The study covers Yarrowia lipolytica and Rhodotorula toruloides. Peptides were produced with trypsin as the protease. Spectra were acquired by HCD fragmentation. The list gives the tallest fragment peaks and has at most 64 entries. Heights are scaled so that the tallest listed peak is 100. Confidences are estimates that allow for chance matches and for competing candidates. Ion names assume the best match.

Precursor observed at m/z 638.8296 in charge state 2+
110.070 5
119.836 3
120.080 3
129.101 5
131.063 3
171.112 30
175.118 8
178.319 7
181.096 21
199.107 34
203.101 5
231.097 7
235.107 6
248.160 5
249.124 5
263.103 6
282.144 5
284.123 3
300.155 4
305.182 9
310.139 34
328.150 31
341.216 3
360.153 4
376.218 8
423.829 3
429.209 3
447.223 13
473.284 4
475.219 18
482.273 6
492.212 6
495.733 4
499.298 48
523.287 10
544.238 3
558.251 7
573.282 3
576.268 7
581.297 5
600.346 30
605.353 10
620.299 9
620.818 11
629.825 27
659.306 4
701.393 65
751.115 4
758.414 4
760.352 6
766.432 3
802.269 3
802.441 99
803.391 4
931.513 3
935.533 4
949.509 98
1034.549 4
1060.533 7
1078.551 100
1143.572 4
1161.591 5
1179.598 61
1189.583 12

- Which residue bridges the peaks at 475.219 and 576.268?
  Spacing 101.049 -> threonine (T), residue mass 101.048.

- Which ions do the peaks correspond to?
  120.08 immonium F; 171.11 a2; 175.12 y1; 181.10 b2-H2O; 199.11 b2; 203.10 int TT; 231.10 int TE; 249.12 int FT; 300.16 a3; 310.14 b3-H2O; 328.15 b3; 447.22 a4; 475.22 b4; 482.27 y5-NH3; 499.30 y5; 558.25 b5-H2O; 576.27 b5; 581.30 y11-H2O^2; 600.35 y6; 629.83 precursor-H2O^2; 659.31 b6-H2O; 701.39 y7; 760.35 b7-H2O; 802.44 y8; 949.51 y9; 1060.53 y10-H2O; 1078.55 y10; 1161.59 y11-H2O; 1179.60 y11

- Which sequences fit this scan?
  #1 PTEFTTTPAGVR | 99%

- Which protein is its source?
  Catabolic 3-dehydroquinase (FGENESH: predicted gene_13.120, A0A0K3CLA3, Rhodotorula toruloides), residues 2 to 13; it is shared, with other genes numbering 1.

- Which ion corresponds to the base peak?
  The ion at m/z 1078.551 is y10, corresponding to the last 10 residues (EFTTTPAGVR), charge 1+.

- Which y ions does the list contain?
  y1, y5, y6, y7, y8, y9, y10 and y11.

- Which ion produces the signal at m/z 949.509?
  m/z 949.509 represents y9, namely the last 9 residues (FTTTPAGVR), charge 1+.